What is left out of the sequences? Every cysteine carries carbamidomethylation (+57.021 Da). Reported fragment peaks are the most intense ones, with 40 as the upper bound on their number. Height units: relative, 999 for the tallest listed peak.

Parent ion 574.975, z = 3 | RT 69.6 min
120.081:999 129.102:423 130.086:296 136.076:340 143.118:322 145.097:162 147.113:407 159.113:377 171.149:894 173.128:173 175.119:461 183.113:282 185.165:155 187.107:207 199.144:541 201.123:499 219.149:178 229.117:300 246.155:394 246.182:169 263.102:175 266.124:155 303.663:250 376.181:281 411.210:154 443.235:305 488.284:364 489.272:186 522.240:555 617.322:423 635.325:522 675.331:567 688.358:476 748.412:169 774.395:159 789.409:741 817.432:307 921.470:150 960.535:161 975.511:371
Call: HQQQLLSVTAELEAR (99%)
Modified residues: none
Theoretical neutral mass: 1721.9060 Da
Explained intensity: 35%
Bonds covered: 10 of 14
Protein: Pericentrin (PCNT, O95613)
Protein's organism: Homo sapiens
Precursor neutral mass: 1721.903 Da
Order not shown by the fragments: H1-Q2, S7-V8, L12-E13
Interpreted peaks:
120.081 999 ?
129.102 423 ?
130.086 296 ?
136.076 340 ?
143.118 322 ?
145.097 162 ?
147.113 407 ?
159.113 377 ?
171.149 894 ?
173.128 173 ?
175.119 461 y1
183.113 282 ?
185.165 155 ?
187.107 207 ?
199.144 541 ?
201.123 499 ?
219.149 178 ?
229.117 300 ?
246.155 394 y2
246.182 169 ?
263.102 175 ?
266.124 155 b2
303.663 250 ?
376.181 281 ?
411.210 154 ?
443.235 305 ?
488.284 364 y4
489.272 186 ?
522.240 555 b4
617.322 423 y5
635.325 522 b5
675.331 567 ?
688.358 476 y6
748.412 169 b6
774.395 159 ?
789.409 741 y7
817.432 307 b7-H2O
921.470 150 ?
960.535 161 ?
975.511 371 y9

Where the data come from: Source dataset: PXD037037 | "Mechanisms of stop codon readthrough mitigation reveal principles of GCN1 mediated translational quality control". Organisms in this study: Caenorhabditis elegans and Homo sapiens. For digestion, trypsin was used. Instrument used: Q Exactive HF. Fragmentation used: HCD.